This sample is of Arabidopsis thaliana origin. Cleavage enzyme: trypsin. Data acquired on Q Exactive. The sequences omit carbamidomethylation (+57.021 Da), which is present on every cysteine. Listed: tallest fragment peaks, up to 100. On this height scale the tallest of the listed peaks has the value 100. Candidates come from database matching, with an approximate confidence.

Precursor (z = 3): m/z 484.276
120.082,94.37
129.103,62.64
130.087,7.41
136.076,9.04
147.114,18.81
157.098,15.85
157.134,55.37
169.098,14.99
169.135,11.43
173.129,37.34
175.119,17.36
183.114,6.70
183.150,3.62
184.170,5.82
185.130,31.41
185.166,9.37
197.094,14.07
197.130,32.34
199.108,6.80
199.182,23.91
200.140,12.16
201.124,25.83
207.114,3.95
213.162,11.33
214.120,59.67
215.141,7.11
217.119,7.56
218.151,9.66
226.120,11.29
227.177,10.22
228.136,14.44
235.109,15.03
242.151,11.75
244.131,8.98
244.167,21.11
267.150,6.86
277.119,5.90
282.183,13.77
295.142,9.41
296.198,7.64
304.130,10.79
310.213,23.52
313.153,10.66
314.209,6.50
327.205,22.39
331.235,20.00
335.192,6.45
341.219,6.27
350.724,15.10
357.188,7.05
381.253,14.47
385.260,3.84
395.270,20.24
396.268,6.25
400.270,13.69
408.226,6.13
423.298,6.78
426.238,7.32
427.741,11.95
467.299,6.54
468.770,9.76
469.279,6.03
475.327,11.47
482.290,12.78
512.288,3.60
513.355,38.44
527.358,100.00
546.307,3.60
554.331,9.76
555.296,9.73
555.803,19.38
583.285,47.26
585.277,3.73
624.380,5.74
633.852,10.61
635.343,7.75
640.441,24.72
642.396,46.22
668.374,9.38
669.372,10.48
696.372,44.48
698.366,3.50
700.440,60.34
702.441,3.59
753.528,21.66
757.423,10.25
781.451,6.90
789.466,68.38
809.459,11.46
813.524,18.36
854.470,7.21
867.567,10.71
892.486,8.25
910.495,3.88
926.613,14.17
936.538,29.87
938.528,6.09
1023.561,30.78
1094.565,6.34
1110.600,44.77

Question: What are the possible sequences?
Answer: {"LAGVSSFFELRPK": "99%"}

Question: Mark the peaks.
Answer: Imm-F 120.082; y6 789.466; y1-H2O 129.103; a2 157.134; y5 642.396; y9 1110.600; y4 513.355; b2 185.130; y8 1023.561; y7 936.538; y2 244.167; y9++ 555.803; y1 147.114; internal AGV 228.136; y3 400.270; b3 242.151; internal GVS-H2O 226.120; y11++ 633.852; y12++ 669.372; y7++ 468.770; internal GVS 244.131; y1-NH3 130.087; b4 341.219; y5-H2O 624.380; y8++ 512.288; internal FELR 546.307

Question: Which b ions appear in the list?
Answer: b2, b3 and b4.

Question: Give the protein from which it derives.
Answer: Phenylalanine ammonia-lyase 3 (PAL3, P45725), residues 229 to 241; it is shared, with other genes numbering 2.